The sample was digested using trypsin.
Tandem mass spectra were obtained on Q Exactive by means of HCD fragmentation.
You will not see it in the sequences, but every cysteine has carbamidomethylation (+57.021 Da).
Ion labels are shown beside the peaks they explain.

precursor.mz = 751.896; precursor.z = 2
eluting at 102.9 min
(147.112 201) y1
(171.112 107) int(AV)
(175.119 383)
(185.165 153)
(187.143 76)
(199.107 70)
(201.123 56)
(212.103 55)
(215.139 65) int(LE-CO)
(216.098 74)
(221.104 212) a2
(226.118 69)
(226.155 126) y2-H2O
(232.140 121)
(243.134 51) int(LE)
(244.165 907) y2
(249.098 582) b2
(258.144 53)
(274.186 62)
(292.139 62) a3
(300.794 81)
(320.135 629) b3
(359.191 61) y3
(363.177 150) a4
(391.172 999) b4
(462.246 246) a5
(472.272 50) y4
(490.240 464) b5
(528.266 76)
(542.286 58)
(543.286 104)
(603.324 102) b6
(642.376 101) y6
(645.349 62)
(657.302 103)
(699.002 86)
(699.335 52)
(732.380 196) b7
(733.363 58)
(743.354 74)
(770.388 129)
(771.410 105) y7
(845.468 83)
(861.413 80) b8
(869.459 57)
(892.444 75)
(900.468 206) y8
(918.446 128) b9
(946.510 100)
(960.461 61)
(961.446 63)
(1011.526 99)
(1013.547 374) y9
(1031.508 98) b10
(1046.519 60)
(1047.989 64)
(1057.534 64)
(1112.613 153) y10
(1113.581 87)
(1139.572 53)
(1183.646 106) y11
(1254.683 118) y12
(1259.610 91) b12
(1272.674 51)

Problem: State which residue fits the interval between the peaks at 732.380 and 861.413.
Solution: Gap: 129.033 | Match: glutamate (E) | Residue mass: 129.043

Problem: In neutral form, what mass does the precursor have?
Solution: Computed: 1501.777 Da. Method: (m/z − 1.00728) × 2.

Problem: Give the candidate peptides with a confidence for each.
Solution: [Gln->pyro-Glu]-QHAAVLEEGILDPK (0.99)

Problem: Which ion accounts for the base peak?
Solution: The peak at m/z 391.172 comes from b4, that is, the first 4 residues (QHAA), charge 1+.

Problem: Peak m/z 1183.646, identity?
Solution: The peak at m/z 1183.646 is y11: the last 11 residues (AVLEEGILDPK), charge 1+.

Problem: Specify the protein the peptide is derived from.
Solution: 3'-phosphoadenosine 5'-phosphosulfate synthase 2 (Papss2, F7FL77), residues 465 to 478; the same sequence is also encoded elsewhere (other genes: 1).

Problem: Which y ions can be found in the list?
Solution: y1, y2, y3, y4, y6, y7, y8, y9, y10, y11 and y12.